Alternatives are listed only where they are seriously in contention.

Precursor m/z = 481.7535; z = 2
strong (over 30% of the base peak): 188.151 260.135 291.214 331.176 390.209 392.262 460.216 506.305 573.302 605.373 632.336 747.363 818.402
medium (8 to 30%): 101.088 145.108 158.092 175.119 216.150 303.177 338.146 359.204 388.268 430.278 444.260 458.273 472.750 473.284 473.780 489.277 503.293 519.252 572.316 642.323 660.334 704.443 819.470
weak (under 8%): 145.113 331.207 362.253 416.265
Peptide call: (+144.10)-ADLESQR (0.99)
Mods: an iTRAQ 4-plex tag on the N-terminus | Molecular formula: C36[13C]3H67N12[15N]O15 | Calculated monoisotopic mass: 961.4951 Da | Precursor error: -2.7 ppm | Intensity explained: 50% | Source protein: Ras-related protein R-Ras (RRAS, P10301) | Protein's organism: Homo sapiens | Residues the ladder does not order: none
Marked peaks: 175.12 y1; 303.18 y2; 390.21 y3; 519.25 y4; 632.34 y5; 747.36 y6; 331.18 b2; 444.26 b3; 573.30 b4; 660.33 b5; 158.09 y1-NH3; 642.32 b5-H2O; 188.15 a1; 416.27 a3; 472.75 precursor-H2O++; 145.11 cleaved tag

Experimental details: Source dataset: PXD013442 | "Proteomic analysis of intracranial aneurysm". Source species: Homo sapiens. The sample: material: brain vessel tissue; groups in itraq mix: control and three intracranial aneurysm subgroups (pooled). Protease used: trypsin. Mass spectrometer: LTQ Orbitrap. Fragmentation method: HCD.